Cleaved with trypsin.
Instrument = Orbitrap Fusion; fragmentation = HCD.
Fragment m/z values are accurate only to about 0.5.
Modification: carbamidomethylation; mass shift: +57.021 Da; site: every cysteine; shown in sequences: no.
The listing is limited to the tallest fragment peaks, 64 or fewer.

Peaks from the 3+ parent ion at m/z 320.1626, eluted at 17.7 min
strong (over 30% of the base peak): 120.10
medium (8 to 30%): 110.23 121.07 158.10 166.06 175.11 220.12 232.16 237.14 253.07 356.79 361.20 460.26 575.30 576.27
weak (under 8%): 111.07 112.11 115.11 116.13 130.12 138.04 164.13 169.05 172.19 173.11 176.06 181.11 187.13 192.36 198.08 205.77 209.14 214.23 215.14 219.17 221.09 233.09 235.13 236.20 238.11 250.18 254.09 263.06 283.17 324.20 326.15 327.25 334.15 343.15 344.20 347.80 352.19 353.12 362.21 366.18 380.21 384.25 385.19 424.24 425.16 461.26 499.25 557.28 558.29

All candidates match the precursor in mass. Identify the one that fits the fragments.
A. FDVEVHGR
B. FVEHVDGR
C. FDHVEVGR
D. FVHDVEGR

Candidate D, FVHDVEGR. Matches (b and y ions) = 6 for A, 4 for B, 8 for C and 12 for D.

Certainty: 0.99
What each peak is:
  110.23 immonium H
  120.10 immonium F
  158.10 y(1)-NH3
  175.11 y(1)
  215.14 y(2)-NH3
  219.17 a(2)
  232.16 y(2)
  250.18 b(4)^2+
  343.15 y(3)-H2O
  356.79 y(6)^2+
  361.20 y(3)
  362.21 y(3) 13C
  366.18 b(3)-H2O
  384.25 b(3)
  385.19 b(3) 13C
  460.26 y(4)
  461.26 y(4) 13C
  499.25 b(4)
  575.30 y(5)
  576.27 y(5) 13C